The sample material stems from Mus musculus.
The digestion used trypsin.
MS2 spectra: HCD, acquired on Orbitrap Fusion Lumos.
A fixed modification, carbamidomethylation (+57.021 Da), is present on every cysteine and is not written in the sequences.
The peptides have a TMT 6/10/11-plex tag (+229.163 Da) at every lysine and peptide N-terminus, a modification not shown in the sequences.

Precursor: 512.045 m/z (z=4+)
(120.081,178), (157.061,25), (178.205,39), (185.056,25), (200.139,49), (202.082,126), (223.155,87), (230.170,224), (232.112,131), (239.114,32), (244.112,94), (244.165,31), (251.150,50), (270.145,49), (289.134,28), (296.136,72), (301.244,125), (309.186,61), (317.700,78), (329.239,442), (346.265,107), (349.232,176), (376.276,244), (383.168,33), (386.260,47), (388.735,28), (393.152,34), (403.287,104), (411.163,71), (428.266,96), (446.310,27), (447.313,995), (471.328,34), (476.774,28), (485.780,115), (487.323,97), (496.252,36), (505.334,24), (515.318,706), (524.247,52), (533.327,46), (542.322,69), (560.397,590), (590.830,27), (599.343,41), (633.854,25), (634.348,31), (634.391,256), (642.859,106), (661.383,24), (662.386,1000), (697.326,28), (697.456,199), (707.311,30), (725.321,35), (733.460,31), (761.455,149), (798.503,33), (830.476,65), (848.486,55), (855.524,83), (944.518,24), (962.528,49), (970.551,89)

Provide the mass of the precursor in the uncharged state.
That works out to 2044.151 Da: (m/z − 1.00728) × 4.

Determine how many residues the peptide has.
A total of 14 residues.

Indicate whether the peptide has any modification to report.
None to report.

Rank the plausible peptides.
VWFVSNIDGTHIAK (almost certain)

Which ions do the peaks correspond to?
662.39 -> b3; 447.31 -> y2; 515.32 -> b2; 560.40 -> y3; 329.24 -> b1; 634.39 -> a3; 376.28 -> y1; 230.17 -> intact tag; 697.46 -> y4; 120.08 -> imm. F; 349.23 -> y4++; 761.46 -> b4; 202.08 -> int SN; 301.24 -> a1; 485.78 -> y7++; 642.86 -> y10++; 487.32 -> a2; 428.27 -> y6++; 970.55 -> y7; 223.16 -> int HI-CO; 855.52 -> y6; 296.14 -> int GTH; 411.16 -> int DGTH; 542.32 -> y8++; 830.48 -> b5-H2O; 848.49 -> b5; 251.15 -> int HI; 962.53 -> b6; 599.34 -> y9++; 798.50 -> y5; 239.11 -> int TH; 634.35 -> y10-NH3++; 733.46 -> a4; 476.77 -> y7-H2O++; 590.83 -> y9-NH3++; 633.85 -> y10-H2O++; 944.52 -> b6-H2O

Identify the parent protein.
Glucose-6-phosphate isomerase (Gpi, P06745), residues 181 to 194 (other genes whose proteins hold it: 1).